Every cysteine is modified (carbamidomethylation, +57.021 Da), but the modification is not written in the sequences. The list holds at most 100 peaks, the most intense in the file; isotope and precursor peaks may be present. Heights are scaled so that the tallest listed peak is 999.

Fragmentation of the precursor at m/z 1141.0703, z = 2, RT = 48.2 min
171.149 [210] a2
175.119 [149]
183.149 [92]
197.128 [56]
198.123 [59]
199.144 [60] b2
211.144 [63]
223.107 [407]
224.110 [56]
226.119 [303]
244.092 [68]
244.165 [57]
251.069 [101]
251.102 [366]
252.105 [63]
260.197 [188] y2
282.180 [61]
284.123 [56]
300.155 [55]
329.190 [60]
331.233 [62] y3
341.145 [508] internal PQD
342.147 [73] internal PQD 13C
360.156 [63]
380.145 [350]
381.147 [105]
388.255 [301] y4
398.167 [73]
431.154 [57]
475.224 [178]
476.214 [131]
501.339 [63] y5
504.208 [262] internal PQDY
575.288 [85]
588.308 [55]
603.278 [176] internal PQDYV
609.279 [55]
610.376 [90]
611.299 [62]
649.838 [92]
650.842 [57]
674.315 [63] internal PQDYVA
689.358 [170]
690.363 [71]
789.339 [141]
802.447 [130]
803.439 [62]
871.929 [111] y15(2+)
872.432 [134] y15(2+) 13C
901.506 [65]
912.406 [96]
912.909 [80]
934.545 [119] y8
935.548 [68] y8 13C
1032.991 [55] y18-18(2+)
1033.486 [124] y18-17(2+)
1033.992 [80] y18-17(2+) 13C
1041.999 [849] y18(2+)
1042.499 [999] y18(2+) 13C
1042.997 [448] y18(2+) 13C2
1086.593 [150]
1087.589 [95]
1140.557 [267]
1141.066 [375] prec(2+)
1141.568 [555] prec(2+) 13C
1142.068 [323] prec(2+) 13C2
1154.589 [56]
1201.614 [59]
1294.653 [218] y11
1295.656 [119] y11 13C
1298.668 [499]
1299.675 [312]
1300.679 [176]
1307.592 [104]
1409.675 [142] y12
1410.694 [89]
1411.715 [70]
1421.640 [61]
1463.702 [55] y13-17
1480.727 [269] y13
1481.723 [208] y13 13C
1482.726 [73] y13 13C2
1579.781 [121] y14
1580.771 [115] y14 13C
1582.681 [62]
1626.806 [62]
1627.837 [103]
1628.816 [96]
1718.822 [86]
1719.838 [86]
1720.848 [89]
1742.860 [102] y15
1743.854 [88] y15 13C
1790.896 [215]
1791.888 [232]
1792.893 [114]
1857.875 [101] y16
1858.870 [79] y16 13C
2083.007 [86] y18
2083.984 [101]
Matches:
  VVPQDYVAN[Deamidated]MNDRNYIGALK, secure
Calculated mass: 2280.1209 Da
Precursor error: +2.3 ppm
Explained intensity: 51%
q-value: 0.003
Observed mass: 2280.126 Da

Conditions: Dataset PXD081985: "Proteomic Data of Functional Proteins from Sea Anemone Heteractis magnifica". Experimental condition: organism: Heteractis magnifica; material: tentacle tissue. Digest: trypsin. The spectra come from Q Exactive, and fragmentation was by HCD.